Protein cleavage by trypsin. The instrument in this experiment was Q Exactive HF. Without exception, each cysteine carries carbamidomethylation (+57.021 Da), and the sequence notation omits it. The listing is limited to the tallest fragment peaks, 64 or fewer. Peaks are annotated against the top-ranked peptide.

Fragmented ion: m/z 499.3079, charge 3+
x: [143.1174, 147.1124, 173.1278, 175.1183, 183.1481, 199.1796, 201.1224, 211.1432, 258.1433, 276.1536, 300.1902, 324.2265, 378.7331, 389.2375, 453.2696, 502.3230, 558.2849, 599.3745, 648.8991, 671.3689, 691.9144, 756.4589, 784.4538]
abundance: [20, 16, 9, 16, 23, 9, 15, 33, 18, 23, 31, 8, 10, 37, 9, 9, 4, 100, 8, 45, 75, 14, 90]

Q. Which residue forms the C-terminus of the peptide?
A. K, that is, lysine.

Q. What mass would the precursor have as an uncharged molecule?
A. A neutral mass of 1494.902 Da follows from (m/z − 1.00728) × 3.

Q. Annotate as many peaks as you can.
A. 147.11 -> y1, 173.13 -> a2, 183.15 -> int(LP-CO), 201.12 -> b2, 211.14 -> int(LP), 258.14 -> y2-H2O, 276.15 -> y2, 300.19 -> y5^2+, 324.23 -> int(LLP), 389.24 -> y3, 453.27 -> int(PLLE), 502.32 -> y4, 599.37 -> y5, 671.37 -> b6, 691.91 -> y12^2+, 756.46 -> a7, 784.45 -> b7

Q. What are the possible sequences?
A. ISNIKDLLPLLEK
Certainty: 0.99

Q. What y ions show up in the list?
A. y1, y2, y3, y4, y5 and y12.

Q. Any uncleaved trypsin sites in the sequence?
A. 1 (after K5).

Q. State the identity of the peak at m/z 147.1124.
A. m/z 147.1124 is due to y1, that is, the last residue (K), charge 1+.